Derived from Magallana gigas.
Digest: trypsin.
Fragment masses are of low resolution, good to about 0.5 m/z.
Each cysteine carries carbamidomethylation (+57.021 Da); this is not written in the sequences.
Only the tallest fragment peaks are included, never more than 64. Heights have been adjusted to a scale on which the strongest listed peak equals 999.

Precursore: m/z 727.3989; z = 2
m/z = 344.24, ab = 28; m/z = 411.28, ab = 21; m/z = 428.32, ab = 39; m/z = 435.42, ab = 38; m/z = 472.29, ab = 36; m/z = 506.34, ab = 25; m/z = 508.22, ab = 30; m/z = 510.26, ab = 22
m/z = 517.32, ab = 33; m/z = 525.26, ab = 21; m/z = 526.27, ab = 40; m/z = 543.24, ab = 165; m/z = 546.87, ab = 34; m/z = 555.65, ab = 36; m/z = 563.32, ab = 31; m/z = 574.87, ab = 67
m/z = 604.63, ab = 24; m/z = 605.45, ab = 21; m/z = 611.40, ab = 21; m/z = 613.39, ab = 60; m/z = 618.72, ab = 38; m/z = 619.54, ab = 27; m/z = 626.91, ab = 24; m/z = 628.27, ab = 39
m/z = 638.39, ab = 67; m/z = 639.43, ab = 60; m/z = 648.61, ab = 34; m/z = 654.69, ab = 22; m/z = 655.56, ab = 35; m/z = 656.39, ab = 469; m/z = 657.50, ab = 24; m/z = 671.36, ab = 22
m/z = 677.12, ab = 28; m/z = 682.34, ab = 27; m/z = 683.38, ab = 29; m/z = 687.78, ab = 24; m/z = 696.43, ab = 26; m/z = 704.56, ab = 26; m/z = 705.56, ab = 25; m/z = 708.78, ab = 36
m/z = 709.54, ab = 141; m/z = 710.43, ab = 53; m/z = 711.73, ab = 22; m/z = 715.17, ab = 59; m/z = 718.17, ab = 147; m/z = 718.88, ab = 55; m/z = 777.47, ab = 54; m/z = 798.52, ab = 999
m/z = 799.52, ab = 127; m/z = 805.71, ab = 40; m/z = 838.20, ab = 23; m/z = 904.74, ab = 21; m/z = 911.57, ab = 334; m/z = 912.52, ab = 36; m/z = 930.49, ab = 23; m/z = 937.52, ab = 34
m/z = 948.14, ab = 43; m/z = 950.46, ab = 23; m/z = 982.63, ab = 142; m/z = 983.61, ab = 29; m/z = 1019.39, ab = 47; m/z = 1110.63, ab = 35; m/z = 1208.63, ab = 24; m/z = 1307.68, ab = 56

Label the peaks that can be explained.
344.24	b3
472.29	b4
517.32	y5
525.26	b5-H2O
526.27	b5-NH3
543.24	b5
628.27	a6
638.39	b6-H2O
656.39	b6
657.50	b6 13C
683.38	y7-H2O
718.17	precursor-H2O^2
798.52	y8
799.52	y8 13C
911.57	y9
912.52	y9 13C
937.52	b9
982.63	y10
983.61	y10 13C
1110.63	y11
1307.68	b13

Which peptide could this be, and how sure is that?
DLDQALPALEAAVK
P(correct): 0.99
Alternatives: none

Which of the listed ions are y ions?
y5, y8, y9, y10 and y11.

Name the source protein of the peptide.
Dynein heavy chain 6, axonemal (CGI_10020015, K1QKN4), residues 2728 to 2741 (shared; other genes: 3).